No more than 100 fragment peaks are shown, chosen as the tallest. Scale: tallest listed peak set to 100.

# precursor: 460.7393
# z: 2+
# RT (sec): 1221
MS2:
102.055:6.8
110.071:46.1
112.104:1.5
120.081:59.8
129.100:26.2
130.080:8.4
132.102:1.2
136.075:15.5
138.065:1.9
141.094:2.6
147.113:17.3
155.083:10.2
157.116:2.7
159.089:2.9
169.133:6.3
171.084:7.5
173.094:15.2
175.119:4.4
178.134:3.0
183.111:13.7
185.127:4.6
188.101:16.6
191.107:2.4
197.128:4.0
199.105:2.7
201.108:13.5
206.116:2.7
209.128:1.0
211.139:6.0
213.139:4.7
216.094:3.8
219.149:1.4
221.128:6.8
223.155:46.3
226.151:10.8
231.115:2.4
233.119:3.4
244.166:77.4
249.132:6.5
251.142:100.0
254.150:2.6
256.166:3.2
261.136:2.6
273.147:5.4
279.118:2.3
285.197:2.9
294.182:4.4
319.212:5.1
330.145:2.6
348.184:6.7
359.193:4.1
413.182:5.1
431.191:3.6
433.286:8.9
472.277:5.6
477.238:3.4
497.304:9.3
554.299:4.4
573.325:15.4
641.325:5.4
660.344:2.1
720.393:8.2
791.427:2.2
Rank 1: EAFTLDPK
Certainty: confident
Mass error: -1.1 ppm; Bond coverage: 7 of 7; Neutral mass: 919.464 Da; Residues whose order the peaks leave open: none
Peak annotations: a1 102.055, immonium F 120.081, y1 147.113, a2 173.094, y2 244.166, b3-H2O 330.145, y3 359.193, b4-H2O 431.191, y4 472.277, FTLD internal 477.238, y5 573.325, y6 720.393, y7 791.427

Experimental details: Protease used: trypsin.